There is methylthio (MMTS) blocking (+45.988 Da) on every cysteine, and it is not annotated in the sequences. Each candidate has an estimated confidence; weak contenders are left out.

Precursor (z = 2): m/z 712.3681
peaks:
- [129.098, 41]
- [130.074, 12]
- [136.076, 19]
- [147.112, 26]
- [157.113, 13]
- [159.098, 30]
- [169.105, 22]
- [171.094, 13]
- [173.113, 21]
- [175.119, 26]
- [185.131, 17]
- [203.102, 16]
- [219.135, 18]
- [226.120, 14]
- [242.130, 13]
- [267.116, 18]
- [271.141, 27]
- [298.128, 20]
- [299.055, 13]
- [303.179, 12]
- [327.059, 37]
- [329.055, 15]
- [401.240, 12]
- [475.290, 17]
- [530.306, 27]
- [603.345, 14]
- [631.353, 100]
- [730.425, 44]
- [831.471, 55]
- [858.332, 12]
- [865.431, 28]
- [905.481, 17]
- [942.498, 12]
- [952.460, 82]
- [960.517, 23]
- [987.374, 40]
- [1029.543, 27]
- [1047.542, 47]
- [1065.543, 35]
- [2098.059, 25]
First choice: VSTALSCIQGASIK, fairly high
Elemental formula: C59H106N16O20S2
Calculated mass: 1422.7211 Da
From protein: Dual specificity protein phosphatase CDC14A (EOD39_2474, A0A444U0R3)
Protein positions: 22-35
Observed mass: 1422.722 Da
Stretches of unproven order: V1-A4, C7-I8, G10-I13
Peak identities: 147.112 y1, 475.290 y5, 603.345 y6, 865.431 y8, 952.460 y9, 1065.543 y10, 401.240 y4-NH3, 1047.542 y10-H2O

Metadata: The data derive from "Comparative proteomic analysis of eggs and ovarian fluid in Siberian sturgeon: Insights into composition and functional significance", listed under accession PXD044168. Species: Acipenser baerii. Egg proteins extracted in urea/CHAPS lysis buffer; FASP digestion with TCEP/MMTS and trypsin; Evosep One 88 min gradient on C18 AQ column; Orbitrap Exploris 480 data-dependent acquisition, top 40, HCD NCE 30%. enzyme=trypsin. Measurements were performed with Orbitrap Exploris 480 as the instrument.